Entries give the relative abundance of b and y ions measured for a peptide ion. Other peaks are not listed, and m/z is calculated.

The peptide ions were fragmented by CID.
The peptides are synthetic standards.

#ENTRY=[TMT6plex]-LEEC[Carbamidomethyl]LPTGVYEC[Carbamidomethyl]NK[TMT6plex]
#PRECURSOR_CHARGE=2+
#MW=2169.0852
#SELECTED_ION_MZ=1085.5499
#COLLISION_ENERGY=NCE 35
# Mass	rel_int %	Ion
1296.646	100	y9
874.454	61	b5
761.370	57	b4
942.455	29	y5
601.339	19	b3
1228.645	17	b9
650.349	16	y3
1569.760	15	y11
1409.730	14	y10
472.297	12	b2
1098.545	11	y7
779.392	10	y4
1391.708	8	b10
1041.524	7	y6
1520.750	7	b11
1698.803	6	y12
1129.576	5	b8
1199.593	5	y8
1827.845	5	y13
343.254	4	b1
376.276	4	y1
490.319	4	y2
971.507	4	b6
1072.555	4	b7
1794.824	4	b13
1680.781	3	b12
600.300	1	y8++
705.368	1	y10++

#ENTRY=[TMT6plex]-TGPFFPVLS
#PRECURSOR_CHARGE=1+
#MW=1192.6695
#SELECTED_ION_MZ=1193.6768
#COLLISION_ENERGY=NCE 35
# Mass	rel_int %	Ion
779.429	100	b5
1088.634	91	b8
975.550	58	b7
632.361	29	b4
876.482	7	b6
863.466	5	y8
388.239	3	b2
415.255	3	y4
562.324	2	y5
806.445	2	y7

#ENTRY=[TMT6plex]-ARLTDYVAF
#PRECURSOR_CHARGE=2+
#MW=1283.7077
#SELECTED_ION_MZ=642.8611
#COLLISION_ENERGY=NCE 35
# Mass	rel_int %	Ion
560.322	100	b8++
524.803	72	b7++
393.737	64	b5++
475.269	33	b6++
1048.599	21	b7
949.530	14	b6
786.467	11	b5
1119.636	8	b8
237.123	5	y2
336.192	2	y3
570.393	2	b3
614.282	2	y5
457.308	1	b2
671.440	1	b4

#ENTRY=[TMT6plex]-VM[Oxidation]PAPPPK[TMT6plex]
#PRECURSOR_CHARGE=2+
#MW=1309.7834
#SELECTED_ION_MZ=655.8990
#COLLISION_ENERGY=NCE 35
# Mass	rel_int %	Ion
667.434	100	y4
835.524	39	y6
476.274	35	b2
644.364	34	b4
329.239	29	b1
473.328	20	y2
570.381	18	y3
982.559	13	y7
334.221	9	y4++
376.276	8	y1
738.471	4	y5
741.417	4	b5
491.783	3	y7++
573.327	3	b3
418.266	2	y6++
369.739	1	y5++

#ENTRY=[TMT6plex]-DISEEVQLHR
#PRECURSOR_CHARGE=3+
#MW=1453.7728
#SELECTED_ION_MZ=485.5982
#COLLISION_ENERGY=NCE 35
# Mass	rel_int %	Ion
803.398	100	b5
553.320	95	y4
425.262	59	y3
674.356	45	b4
312.178	36	y2
326.698	25	y5++
640.838	25	b9++
652.389	24	y5
458.281	19	b2
545.313	19	b3
391.219	17	y6++
902.467	17	b6
175.119	14	y1
781.432	8	y6
277.164	7	y4++
1030.525	7	b7
555.799	6	y9++
345.197	5	b1
1143.609	5	b8
213.135	4	y3++
455.741	3	y7++
156.593	1	y2++
910.474	1	y7

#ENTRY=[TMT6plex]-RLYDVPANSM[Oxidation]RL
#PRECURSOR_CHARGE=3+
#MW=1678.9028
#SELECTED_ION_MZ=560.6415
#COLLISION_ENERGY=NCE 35
# Mass	rel_int %	Ion
389.226	100	b4++
522.806	50	b7++
438.761	18	b5++
804.403	14	y7
903.472	14	y8
402.705	9	y7++
487.287	5	b6++
876.514	5	b5

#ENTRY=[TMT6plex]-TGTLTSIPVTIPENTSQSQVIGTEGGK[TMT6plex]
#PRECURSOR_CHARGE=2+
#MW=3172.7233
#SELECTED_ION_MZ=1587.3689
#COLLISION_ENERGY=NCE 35
# Mass	rel_int %	Ion
1860.950	100	y16
903.535	64	b7
790.451	36	b6
777.430	19	y6
1313.788	19	b11
1099.656	15	b9
1200.704	15	b10
703.419	13	b5
890.514	12	y7
1204.673	9	y10
602.371	8	b4
989.583	7	y8
1634.855	7	y14
1974.034	7	y17
1419.764	6	y12
489.287	5	b3
1520.812	5	y13
490.319	4	y3
720.409	3	y5
1000.588	3	b8
1117.641	3	y9
1332.732	3	y11
1539.883	3	b13
619.361	2	y4
760.910	2	y13++
1763.897	2	y15
1970.064	2	b17
1653.926	1	b14
1842.006	1	b16

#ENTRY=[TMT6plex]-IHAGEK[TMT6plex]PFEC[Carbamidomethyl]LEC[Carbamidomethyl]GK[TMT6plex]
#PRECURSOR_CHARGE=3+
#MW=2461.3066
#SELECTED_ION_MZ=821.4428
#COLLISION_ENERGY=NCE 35
# Mass	rel_int %	Ion
1060.537	100	y14++
956.489	56	y12++
734.422	48	b9++
992.008	44	y13++
547.840	43	b6++
935.500	43	b12++
593.328	34	y3
863.457	31	y10++
669.900	28	b8++
722.370	25	y4
1368.649	25	y9
343.254	24	b1
376.276	23	y1
480.313	22	b2
870.979	22	b11++
433.297	20	y2
1044.026	20	b14++
995.485	19	y6
737.414	14	b5
596.366	13	b7++
1124.528	13	y7
835.455	12	y5
927.978	10	y11++
551.350	9	b3
636.302	9	y8++
1094.672	9	b6
369.211	8	b5++
1467.836	8	b9
498.246	7	y6++
684.828	5	y9++
608.372	4	b4
1869.993	4	b12
1191.725	3	b7
418.231	2	y5++
1271.596	2	y8
1725.907	2	y10
1983.008	2	y13
297.168	1	y3++
361.689	1	y4++

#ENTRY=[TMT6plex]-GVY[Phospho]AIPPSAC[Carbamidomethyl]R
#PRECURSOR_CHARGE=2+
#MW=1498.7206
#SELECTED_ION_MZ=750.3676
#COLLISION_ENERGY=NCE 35
# Mass	rel_int %	Ion
687.324	100	y6
813.411	74	b5
700.327	17	b4
607.275	9	y10++
590.271	6	y5
386.260	5	b2
629.290	5	b3
1114.475	5	y9
287.192	4	b1
871.445	4	y8
1213.544	4	y10
800.408	3	y7
1325.616	3	b10
335.150	2	y2
406.187	2	y3
493.219	2	y4
910.464	2	b6
400.708	1	y7++

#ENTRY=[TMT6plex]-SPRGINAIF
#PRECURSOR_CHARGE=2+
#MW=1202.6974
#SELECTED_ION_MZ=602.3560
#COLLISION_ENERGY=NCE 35
# Mass	rel_int %	Ion
519.817	100	b8++
463.274	58	b7++
427.756	16	b6++
570.356	13	b3
925.542	13	b7
887.510	10	y8
317.202	5	b1
1038.626	5	b8
279.170	3	y2
577.334	3	y5
854.505	3	b6
314.192	2	b4++
414.255	2	b2
740.462	2	b5
370.734	1	b5++
444.259	1	y8++
627.378	1	b4

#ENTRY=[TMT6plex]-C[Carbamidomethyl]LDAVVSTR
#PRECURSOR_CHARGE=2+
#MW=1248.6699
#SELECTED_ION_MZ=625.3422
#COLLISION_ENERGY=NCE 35
# Mass	rel_int %	Ion
618.312	100	b3
632.373	71	y6
788.417	37	b5
887.486	31	b6
860.484	22	y8
689.349	17	b4
390.201	12	b1
561.336	10	y5
974.518	10	b7
747.400	9	y7
462.267	8	y4
503.285	7	b2
1075.566	7	b8
276.167	4	y2
231.637	2	y4++
363.199	2	y3
430.745	2	y8++

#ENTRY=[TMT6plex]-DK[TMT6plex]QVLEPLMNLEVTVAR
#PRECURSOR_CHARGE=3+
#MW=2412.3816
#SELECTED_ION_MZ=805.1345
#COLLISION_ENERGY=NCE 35
# Mass	rel_int %	Ion
586.358	100	b6++
1242.688	42	y11
521.837	40	b5++
787.467	28	y7
674.383	26	y6
634.884	21	b7++
901.510	21	y8
691.426	20	b8++
465.295	18	b4++
756.947	18	b9++
1032.551	18	y9
1171.709	18	b6
415.760	16	b3++
451.259	16	y8++
345.224	15	y3
1035.089	15	b14++
935.031	14	b12++
545.341	10	y5
621.847	10	y11++
870.510	9	b11++
1120.142	8	b16++
742.911	7	y13++
1042.666	7	b5
1371.730	7	y12
813.968	6	b10++
929.582	5	b4
984.566	5	b13++
1145.635	5	y10
1484.814	5	y13
446.272	3	y4
573.321	3	y10++
686.369	3	y12++
702.455	3	b2
830.514	3	b3
273.174	2	y5++
1084.624	2	b15++
1381.846	2	b8
351.731	1	b2++

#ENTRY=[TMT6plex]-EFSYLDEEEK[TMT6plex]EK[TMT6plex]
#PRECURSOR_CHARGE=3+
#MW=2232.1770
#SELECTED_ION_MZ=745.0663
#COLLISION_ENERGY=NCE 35
# Mass	rel_int %	Ion
625.356	100	y6++
984.488	80	b6
376.276	45	y1
937.993	40	y11++
1113.530	30	b7
505.318	25	y2
560.834	25	y5++
431.792	24	y3++
682.869	24	y7++
496.313	22	y4++
864.940	20	b10++
929.462	18	b11++
506.281	13	b2
359.213	10	b1
869.461	10	b5
1242.573	10	b8
756.377	8	b4
820.943	8	y9++
1371.615	8	b9
593.313	6	b3
862.576	6	y3
991.619	4	y4
1120.661	2	y5
1249.704	2	y6
1364.731	2	y7

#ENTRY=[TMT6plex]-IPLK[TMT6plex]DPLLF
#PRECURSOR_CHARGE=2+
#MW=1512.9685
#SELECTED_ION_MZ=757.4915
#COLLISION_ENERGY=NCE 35
# Mass	rel_int %	Ion
513.342	100	b5++
1171.729	45	y8
674.952	37	b8++
618.410	22	b7++
343.254	21	b1
1025.676	11	b5
586.368	6	y8++
604.334	5	y5
489.307	4	y4
455.828	3	b4++
561.868	2	b6++
910.649	1	b4
961.592	1	y6